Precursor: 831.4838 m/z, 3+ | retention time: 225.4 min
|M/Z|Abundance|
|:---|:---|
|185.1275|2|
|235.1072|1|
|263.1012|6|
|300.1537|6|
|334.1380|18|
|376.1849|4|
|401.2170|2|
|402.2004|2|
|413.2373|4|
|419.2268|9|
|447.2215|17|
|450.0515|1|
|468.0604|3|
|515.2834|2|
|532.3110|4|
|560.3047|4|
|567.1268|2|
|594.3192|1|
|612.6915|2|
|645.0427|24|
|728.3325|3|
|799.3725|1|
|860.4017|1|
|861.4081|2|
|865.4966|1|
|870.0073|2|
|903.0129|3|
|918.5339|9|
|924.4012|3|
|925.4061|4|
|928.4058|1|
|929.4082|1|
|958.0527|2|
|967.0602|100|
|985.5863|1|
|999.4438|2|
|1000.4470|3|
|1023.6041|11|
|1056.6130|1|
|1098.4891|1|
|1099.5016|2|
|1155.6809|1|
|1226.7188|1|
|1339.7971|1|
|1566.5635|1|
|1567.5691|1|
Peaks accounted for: y(21)²⁺ 967.0602; b(3) 334.1380; b(4) 447.2215; y(22)²⁺ 1023.6041; a(4) 419.2268; y(20)²⁺ 918.5339; b(2) 263.1012; int(DAI) 300.1537; b(5) 560.3047; a(5) 532.3110; int(DAIL) 413.2373; y(21)-H2O²⁺ 958.0527; y(19)²⁺ 870.0073; int(AI) 185.1275; y(13) 1226.7188; y(14) 1339.7971; y(11) 1056.6130; y(12) 1155.6809; a(2) 235.1072
Proposed peptide: FDAILPPGTGAILAVAASRPTVVAGK
Confidence: 90%
Calculated mass: 2491.4162 Da; Error: +5.3 ppm; Cleavages seen: 10 of 25; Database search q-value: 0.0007; Precursor neutral mass: 2491.430 Da; Residues whose order the peaks leave open: F1-D2, G8-I12, A16-K26

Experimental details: Enzyme: trypsin. The fragmentation method was HCD, and the measurements were made on Q Exactive.